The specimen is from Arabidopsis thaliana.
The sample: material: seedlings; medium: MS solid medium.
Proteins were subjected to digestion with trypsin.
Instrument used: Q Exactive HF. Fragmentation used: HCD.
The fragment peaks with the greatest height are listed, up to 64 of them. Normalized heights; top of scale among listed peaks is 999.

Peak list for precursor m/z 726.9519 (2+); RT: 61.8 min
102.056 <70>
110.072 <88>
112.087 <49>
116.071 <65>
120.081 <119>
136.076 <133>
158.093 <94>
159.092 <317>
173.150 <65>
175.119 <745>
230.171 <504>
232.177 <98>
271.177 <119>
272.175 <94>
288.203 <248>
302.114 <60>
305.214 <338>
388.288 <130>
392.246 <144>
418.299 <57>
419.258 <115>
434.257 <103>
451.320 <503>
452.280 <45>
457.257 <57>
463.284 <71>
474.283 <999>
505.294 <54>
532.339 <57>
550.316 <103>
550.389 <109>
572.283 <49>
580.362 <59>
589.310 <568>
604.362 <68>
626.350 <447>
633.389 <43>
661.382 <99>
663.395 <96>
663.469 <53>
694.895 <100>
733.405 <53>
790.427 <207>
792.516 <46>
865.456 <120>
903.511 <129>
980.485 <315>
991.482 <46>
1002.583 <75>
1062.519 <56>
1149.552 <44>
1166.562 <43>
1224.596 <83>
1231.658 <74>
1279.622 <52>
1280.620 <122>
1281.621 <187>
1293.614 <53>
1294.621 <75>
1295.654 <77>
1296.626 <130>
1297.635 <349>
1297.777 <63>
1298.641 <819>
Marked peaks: 451.32 -> y(1)+ | 305.21 -> tag ion | 790.43 -> b(4)+ | 903.51 -> b(5)+ | 419.26 -> b(1)+ | 550.39 -> y(2)+ | 661.38 -> b(3)+ | 1002.58 -> b(6)+ | 102.06 -> Imm-E | 532.34 -> b(2)+ | 663.47 -> y(3)+ | 792.52 -> y(4)+ | 452.28 -> y(5)-H2O++ | 633.39 -> a(3)+
Peptide: [+304.2071]-NLEELVK[+304.2071] - probable, 85% or [+304.2071]-NLEEIVK[+304.2071] - unlikely, 5%
These differ only by I and L, which have the same mass.
Mass error: +3.3 ppm
Matched intensity: 18%
Cleavages seen: 6 of 6
Precursor neutral mass: 1451.889 Da
Probable second peptide in the scan: [+304.2071]-SASLSDDWIR, charge 2, m/z 727.38; its peaks: 175.12 -> y(1)+ | 288.20 -> y(2)+ | 463.28 -> b(2)+ | 474.28 -> y(3)+ | 550.32 -> b(3)+ | 589.31 -> y(4)+ | 865.46 -> b(6)+ | 980.49 -> b(7)+ | 991.48 -> y(8)+ | 1062.52 -> y(9)+ | 1166.56 -> b(8)+